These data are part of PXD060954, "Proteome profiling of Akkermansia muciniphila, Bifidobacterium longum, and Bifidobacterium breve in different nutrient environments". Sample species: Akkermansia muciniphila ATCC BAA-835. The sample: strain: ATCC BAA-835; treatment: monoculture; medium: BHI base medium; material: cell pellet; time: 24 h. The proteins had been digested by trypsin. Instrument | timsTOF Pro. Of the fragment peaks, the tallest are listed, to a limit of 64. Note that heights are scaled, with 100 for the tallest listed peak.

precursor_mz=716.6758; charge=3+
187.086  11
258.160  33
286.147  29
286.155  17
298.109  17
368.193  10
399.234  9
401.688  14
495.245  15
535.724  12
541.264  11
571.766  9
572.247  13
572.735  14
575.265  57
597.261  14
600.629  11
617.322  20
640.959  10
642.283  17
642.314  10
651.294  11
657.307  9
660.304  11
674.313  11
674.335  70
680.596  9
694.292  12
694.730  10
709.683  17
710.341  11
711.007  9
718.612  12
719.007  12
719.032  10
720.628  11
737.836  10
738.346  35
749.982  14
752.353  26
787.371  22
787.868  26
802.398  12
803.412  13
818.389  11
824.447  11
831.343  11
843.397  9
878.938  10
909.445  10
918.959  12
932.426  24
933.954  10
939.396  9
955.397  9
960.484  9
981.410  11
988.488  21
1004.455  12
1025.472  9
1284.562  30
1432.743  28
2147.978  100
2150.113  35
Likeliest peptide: VWIDKENGAM[Oxidation]WQVDGIDR
Conf.: strong
Molecular formula: C94H142N26O30S
Monoisotopic mass: 2147.0106 Da
Mass error: -2.3 ppm
Intensity explained: 28%
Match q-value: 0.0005
Protein match: Putative sigma E regulatory protein, MucB/RseB (Amuc_1499, B2UL48)
Organism: Akkermansia muciniphila
Annotated peaks:
187.086  11 unknown
258.160  33 a2+
286.147  29 unknown
286.155  17 b2+
298.109  17 unknown
368.193  10 unknown
399.234  9 b3+
401.688  14 unknown
495.245  15 unknown
535.724  12 unknown
541.264  11 unknown
571.766  9 b10-H2O++
572.247  13 b10-NH3++
572.735  14 unknown
575.265  57 y5+
597.261  14 unknown
600.629  11 unknown
617.322  20 unknown
640.959  10 unknown
642.283  17 unknown
642.314  10 unknown
651.294  11 unknown
657.307  9 y6-NH3+
660.304  11 unknown
674.313  11 unknown
674.335  70 y6+
680.596  9 unknown
694.292  12 unknown
694.730  10 unknown
709.683  17 unknown
710.341  11 unknown
711.007  9 unknown
718.612  12 unknown
719.007  12 unknown
719.032  10 unknown
720.628  11 unknown
737.836  10 b12++
738.346  35 unknown
749.982  14 unknown
752.353  26 unknown
787.371  22 b13++
787.868  26 b13++ iso1
802.398  12 y7+
803.412  13 unknown
818.389  11 unknown
824.447  11 unknown
831.343  11 unknown
843.397  9 unknown
878.938  10 unknown
909.445  10 unknown
918.959  12 unknown
932.426  24 unknown
933.954  10 unknown
939.396  9 unknown
955.397  9 unknown
960.484  9 unknown
981.410  11 unknown
988.488  21 y8+
1004.455  12 unknown
1025.472  9 unknown
1284.562  30 unknown
1432.743  28 unknown
2147.978  100 unknown
2150.113  35 unknown